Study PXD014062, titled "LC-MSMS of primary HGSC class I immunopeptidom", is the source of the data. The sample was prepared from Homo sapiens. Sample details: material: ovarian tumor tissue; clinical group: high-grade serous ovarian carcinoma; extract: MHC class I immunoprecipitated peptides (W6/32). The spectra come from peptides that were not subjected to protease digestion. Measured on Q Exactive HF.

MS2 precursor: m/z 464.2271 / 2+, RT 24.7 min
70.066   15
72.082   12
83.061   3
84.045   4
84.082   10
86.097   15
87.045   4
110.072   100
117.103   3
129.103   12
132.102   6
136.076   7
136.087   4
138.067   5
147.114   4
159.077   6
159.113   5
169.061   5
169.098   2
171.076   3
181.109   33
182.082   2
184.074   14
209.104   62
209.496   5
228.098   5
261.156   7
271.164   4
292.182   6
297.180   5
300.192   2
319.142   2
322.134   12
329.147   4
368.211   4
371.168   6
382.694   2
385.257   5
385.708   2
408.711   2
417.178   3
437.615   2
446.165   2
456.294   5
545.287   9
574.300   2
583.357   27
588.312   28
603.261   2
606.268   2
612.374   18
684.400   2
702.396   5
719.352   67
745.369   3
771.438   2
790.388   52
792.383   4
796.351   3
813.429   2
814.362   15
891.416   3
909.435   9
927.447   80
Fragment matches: 132.10 (y1); 588.31 (y6); 719.35 (y7); 790.39 (y8); 209.10 (b2); 796.35 (b8); 322.13 (b3-18); 181.11 (a2); 927.45 (parent); 84.05 (imm E-18); 86.10 (imm L/I); 110.07 (imm H)
Peptide candidates:
1) HAMGGREGL - 99%
Elemental formula: C37H62N14O12S; Mass error: +0.4 ppm; Intensity explained: 61%; Bonds covered: 4 of 8; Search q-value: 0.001; Species: Homo sapiens; Observed mass: 926.440 Da; Residues whose order the peaks leave open: G4-G8